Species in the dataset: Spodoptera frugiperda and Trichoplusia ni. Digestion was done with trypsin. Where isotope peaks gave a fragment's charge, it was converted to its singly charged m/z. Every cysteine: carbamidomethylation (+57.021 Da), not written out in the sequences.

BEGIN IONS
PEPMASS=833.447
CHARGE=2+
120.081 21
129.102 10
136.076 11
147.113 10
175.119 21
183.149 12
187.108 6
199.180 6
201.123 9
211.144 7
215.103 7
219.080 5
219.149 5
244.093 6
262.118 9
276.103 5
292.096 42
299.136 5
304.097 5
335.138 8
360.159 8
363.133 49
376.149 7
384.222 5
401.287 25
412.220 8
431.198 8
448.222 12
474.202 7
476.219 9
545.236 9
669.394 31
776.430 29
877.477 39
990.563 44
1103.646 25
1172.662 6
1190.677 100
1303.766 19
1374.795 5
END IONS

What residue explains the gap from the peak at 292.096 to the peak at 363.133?
The gap comes to 71.037. The residue that fits is alanine (A), residue mass 71.037.

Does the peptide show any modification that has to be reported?
Reportable modification: yes; oxidation on M3.

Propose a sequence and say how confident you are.
SGM[Oxidation]AISLITPYDILR 0.99

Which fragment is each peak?
1190.677: y10 | 363.133: b4 | 990.563: y8 | 292.096: b3 | 877.477: y7 | 776.430: y6 | 1103.646: y9 | 401.287: y3 | 175.119: y1 | 1303.766: y11 | 448.222: a5 | 136.076: immonium Y | 545.236: b6-H2O | 476.219: b5 | 201.123: int IS | 335.138: a4 | 412.220: b5-CH4SO | 376.149: int PYD | 1172.662: y10-H2O | 219.080: int M[Oxidation]A | 276.103: int GM[Oxidation]A | 299.136: b4-CH4SO | 1374.795: y12

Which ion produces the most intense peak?
At m/z 1190.677: y10, corresponding to the last 10 residues (SLITPYDILR), charge 1+.

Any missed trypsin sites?
No missed sites.

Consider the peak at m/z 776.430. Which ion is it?
The peak at m/z 776.430 is y6: the last 6 residues (PYDILR), charge 1+.